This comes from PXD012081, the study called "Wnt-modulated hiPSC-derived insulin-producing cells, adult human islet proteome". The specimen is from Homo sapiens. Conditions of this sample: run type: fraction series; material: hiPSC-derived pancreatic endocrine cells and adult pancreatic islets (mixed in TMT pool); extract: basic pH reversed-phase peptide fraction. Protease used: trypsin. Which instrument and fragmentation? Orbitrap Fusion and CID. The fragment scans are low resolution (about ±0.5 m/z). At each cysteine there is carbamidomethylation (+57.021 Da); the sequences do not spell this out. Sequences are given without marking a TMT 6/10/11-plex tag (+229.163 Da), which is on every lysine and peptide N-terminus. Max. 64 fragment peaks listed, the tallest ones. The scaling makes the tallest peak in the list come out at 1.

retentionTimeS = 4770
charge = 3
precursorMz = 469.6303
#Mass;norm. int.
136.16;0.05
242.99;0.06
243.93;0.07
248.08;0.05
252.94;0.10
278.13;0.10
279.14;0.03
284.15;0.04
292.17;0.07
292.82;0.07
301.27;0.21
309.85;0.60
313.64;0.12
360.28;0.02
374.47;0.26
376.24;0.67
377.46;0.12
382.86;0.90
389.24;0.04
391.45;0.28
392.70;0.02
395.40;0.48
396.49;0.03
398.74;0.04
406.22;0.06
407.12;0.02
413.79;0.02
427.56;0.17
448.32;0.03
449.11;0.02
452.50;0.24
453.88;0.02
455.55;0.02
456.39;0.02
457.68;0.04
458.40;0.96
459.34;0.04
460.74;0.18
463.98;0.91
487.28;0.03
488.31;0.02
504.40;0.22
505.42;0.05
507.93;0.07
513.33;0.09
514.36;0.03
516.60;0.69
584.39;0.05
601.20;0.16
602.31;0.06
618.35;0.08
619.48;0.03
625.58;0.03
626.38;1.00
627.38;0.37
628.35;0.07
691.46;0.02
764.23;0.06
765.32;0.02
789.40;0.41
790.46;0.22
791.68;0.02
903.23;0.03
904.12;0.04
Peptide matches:
1. LIGLYNQK [99%]
Mods: only the fixed ones
Calculated monoisotopic mass: 1405.8699 Da
Explained intensity: 60%
Backbone bonds with an ion: 5 of 7
From protein: Synaptic vesicle membrane protein VAT-1 homolog-like (VAT1L, Q9HCJ6)
Location: 338-345
Observed mass: 1405.869 Da
Order taken from the database: L1-G3
Annotation: {"136.16": "imm(Y)", "252.94": "y2(2+)", "309.85": "y3(2+)", "313.64": "b4(2+)", "376.24": "y1", "391.45": "y4(2+)", "395.40": "b5(2+)", "452.50": "b6(2+)", "463.98": "precursor-H2O(3+)", "487.28": "y2-NH3", "504.40": "y2", "505.42": "y2 isotope", "513.33": "b3", "514.36": "b3 isotope", "516.60": "b7(2+)", "618.35": "y3", "619.48": "y3 isotope", "626.38": "b4", "627.38": "b4 isotope", "789.40": "b5", "790.46": "b5 isotope"}